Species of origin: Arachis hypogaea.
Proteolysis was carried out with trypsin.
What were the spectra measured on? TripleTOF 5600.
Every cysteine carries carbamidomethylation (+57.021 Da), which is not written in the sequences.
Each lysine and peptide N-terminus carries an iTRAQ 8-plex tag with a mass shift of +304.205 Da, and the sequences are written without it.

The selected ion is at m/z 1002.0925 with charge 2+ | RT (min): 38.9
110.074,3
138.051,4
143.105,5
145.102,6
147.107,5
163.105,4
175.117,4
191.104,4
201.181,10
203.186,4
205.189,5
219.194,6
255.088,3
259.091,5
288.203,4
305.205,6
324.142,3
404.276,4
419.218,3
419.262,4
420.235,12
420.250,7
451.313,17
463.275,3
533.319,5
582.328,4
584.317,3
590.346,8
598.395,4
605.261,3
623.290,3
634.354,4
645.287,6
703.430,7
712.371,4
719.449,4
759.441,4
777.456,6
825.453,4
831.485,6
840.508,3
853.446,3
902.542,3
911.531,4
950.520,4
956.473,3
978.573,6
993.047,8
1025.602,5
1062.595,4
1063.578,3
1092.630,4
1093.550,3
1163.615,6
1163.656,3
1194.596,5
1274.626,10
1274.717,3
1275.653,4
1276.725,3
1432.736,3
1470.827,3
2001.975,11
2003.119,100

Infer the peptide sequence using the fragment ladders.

The precursor appears at m/z 1002.0925 with charge 2+; its neutral mass is 2002.170 Da.

y series, C-terminal residue first, counted from water plus a proton (19.018):
y1 451.313: +432.295 = K(+304.21)
y2 598.395: +147.082 = F
y4 840.508: +242.113 = a gap (could be E + L/I, or N + Q, in either order)
y6 1025.602: +185.094 = a gap (could be A + N, or G + Q, in either order)
y 1470.827: +445.225 = an open gap
MH+ minus the last y ion: 532.35 = an open gap

b ladder as read from the N-terminus, with a proton (1.007) as the base:
b1 420.235: +419.228 = D with the terminal +304.21
b2 533.319: +113.084 = L/I
b3 590.346: +57.027 = G
b4 703.430: +113.084 = L/I
b5 831.485: +128.055 = Q
b6 978.573: +147.088 = F
b8 1163.656: +185.083 = a gap (could be A + N, or G + Q, in either order)
b9 1276.725: +113.069 = L/I
Spacing between the final b ion and MH+ minus water: 708.44 = an open gap

Across the two ladders, b 1276.725 to the complement of y 598.395: 129.07 = E

Result: DLGLQF[185.083]LEFK, incomplete where a mass is shown. Each L may be isoleucine.

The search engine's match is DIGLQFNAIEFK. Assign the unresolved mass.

NA accounts for the 185.083 gap (calc. 185.080).
Peptide mass: 2002.135 Da (calculated).

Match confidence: confident, 99%
Labelled peaks:
420.235: b(1)
451.313: y(1)
533.319: b(2)
590.346: b(3)
598.395: y(2)
703.430: b(4)
831.485: b(5)
840.508: y(4)
978.573: b(6)
1025.602: y(6)
1163.656: b(8)
1276.725: b(9)
1470.827: y(10)